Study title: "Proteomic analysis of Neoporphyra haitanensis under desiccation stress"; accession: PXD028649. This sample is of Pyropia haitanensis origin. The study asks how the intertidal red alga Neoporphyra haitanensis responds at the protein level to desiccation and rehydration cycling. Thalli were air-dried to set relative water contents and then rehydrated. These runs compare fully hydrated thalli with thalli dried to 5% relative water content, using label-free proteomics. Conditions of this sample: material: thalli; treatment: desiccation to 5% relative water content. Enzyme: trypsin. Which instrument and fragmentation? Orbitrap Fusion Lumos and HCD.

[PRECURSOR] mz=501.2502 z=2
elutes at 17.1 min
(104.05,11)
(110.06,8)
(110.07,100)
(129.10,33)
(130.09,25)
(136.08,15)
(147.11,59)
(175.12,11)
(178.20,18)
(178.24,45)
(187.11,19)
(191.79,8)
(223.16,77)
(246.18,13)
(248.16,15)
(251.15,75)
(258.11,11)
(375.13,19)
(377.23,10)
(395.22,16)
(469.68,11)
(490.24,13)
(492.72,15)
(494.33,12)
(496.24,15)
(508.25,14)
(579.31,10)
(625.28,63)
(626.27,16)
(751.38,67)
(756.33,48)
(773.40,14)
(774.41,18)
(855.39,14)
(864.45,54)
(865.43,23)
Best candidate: HLNMEMVK (near certain)
Elemental formula: C42H72N12O12S2
Bond coverage: 5 of 7
Observed mass: 1000.486 Da
Residues whose order the peaks leave open: H1-L2, N3-M4
What each peak is:
147.11: y1
246.18: y2
377.23: y3
251.15: b2
496.24: b4
625.28: b5
756.33: b6
855.39: b7
129.10: y1-H2O
130.09: y1-NH3
223.16: a2
104.05: imm. M
110.07: imm. H